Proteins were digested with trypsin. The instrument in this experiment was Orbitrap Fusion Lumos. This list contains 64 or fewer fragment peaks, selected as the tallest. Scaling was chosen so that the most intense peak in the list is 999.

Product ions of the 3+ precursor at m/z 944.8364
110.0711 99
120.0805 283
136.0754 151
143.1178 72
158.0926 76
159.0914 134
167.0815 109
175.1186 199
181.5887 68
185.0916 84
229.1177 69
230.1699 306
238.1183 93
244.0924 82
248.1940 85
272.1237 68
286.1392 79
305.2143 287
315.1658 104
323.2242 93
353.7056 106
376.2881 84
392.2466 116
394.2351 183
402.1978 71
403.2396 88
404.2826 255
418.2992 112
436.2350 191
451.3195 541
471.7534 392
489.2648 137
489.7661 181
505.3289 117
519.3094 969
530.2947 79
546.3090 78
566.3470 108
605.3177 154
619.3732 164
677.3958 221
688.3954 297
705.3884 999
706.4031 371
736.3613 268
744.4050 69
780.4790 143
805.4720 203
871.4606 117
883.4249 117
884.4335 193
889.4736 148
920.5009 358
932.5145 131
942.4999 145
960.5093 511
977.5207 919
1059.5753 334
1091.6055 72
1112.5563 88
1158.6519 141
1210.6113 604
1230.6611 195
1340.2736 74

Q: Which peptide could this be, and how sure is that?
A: [+304.2071]-SINSVDGLASVLYPGC[+57.0215]DTLDK[+304.2071]
Confidence: very strong
Close rivals: none close

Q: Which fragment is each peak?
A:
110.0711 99 unknown
120.0805 283 unknown
136.0754 151 imm(Y)
143.1178 72 unknown
158.0926 76 unknown
159.0914 134 unknown
167.0815 109 unknown
175.1186 199 unknown
181.5887 68 unknown
185.0916 84 unknown
229.1177 69 unknown
230.1699 306 unknown
238.1183 93 unknown
244.0924 82 unknown
248.1940 85 unknown
272.1237 68 int. VDG
286.1392 79 int. DGL
305.2143 287 tag ion
315.1658 104 int. INS
323.2242 93 unknown
353.7056 106 unknown
376.2881 84 unknown
392.2466 116 b1
394.2351 183 unknown
402.1978 71 unknown
403.2396 88 unknown
404.2826 255 unknown
418.2992 112 unknown
436.2350 191 unknown
451.3195 541 y1
471.7534 392 unknown
489.2648 137 unknown
489.7661 181 unknown
505.3289 117 b2
519.3094 969 unknown
530.2947 79 unknown
546.3090 78 unknown
566.3470 108 y2
605.3177 154 unknown
619.3732 164 b3
677.3958 221 unknown
688.3954 297 b4-H2O
705.3884 999 unknown
706.4031 371 b4
736.3613 268 unknown
744.4050 69 unknown
780.4790 143 y4
805.4720 203 b5
871.4606 117 unknown
883.4249 117 unknown
884.4335 193 unknown
889.4736 148 unknown
920.5009 358 b6
932.5145 131 unknown
942.4999 145 unknown
960.5093 511 unknown
977.5207 919 b7
1059.5753 334 unknown
1091.6055 72 unknown
1112.5563 88 y7
1158.6519 141 unknown
1210.6113 604 unknown
1230.6611 195 b10-H2O
1340.2736 74 unknown